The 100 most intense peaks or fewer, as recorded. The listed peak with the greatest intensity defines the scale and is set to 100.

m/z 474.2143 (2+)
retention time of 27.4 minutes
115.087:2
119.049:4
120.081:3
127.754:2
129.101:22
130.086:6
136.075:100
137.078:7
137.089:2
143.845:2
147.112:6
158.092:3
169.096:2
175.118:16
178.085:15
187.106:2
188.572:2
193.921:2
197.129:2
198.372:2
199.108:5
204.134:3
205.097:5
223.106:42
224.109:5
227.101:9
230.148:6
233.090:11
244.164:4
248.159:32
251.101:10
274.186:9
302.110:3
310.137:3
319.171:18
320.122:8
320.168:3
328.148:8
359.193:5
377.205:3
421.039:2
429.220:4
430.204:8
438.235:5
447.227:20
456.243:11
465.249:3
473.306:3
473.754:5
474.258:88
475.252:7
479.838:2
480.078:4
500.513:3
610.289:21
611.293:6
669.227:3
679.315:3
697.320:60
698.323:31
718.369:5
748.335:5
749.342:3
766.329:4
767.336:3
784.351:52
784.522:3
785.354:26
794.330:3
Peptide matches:
1) YSSYQGSR (secure, 99%)
PTMs: none
Precursor mass error: -0.4 ppm
Cleavages seen: 6 of 7
Organism: Homo sapiens
Measured neutral mass: 946.414 Da
Order taken from the database: G6-S7
Matched peaks:
136.075 → immonium Y
137.078 → immonium Y 13C
158.092 → y1-NH3+
175.118 → y1+
223.106 → a2+
224.109 → a2+ 13C
233.090 → b2-H2O+
251.101 → b2+
310.137 → a3+
319.171 → y3+
320.122 → b3-H2O+
429.220 → y4-H2O+
430.204 → y4-NH3+
447.227 → y4+
610.289 → y5+
611.293 → y5+ 13C
679.315 → y6-H2O+
697.320 → y6+
698.323 → y6+ 13C
784.351 → y7+
785.354 → y7+ 13C

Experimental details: Species sampled: Homo sapiens. Recorded for this sample: material: immortalized podocytes, streptavidin pulldown; treatment: BioID bait Cdc42; genotype: wild type. Digestion was done with trypsin. Instrument | Orbitrap Fusion.